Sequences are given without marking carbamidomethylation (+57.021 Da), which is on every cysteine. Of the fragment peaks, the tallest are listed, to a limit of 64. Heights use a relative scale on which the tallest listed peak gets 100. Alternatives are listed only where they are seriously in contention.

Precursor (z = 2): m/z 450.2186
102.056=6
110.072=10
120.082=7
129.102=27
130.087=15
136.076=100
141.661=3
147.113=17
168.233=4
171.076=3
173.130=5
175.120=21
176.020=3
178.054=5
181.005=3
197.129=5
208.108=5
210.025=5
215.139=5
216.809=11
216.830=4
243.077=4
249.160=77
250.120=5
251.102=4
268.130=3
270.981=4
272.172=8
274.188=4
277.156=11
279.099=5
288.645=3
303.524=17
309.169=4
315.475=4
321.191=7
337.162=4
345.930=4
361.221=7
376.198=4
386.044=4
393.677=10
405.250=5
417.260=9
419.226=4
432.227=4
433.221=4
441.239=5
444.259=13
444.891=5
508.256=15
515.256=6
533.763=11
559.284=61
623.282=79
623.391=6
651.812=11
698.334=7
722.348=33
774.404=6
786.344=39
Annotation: 175.120: y1 +R | 274.188: y2 +V | 361.221: y3 +S | 508.256: y4 +M(+15.99) | 623.282: y5 +D | 786.344: y6 +Y | 393.677: y6++ | 277.156: b2 +LY | 444.259: y4-CH4SO | 559.284: y5-CH4SO | 722.348: y6-CH4SO | 249.160: a2 | 251.102: YD-CO internal | 279.099: YD internal | 136.076: imm. Y
First choice: LYDM(+15.99)SVR
Chance of being right: 99%
Runners-up: -
Formula: C38H62N10O13S
Theoretical neutral mass: 898.4219 Da
Mass error: +0.9 ppm
Share of listed intensity explained: 61%
Bond coverage: 6 of 6
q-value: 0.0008
Measured neutral mass: 898.423 Da

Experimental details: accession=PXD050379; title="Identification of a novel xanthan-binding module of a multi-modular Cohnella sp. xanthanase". The sample material stems from Cohnella sp. The digesting enzyme was trypsin. Instrument = Q Exactive HF; fragmentation = HCD.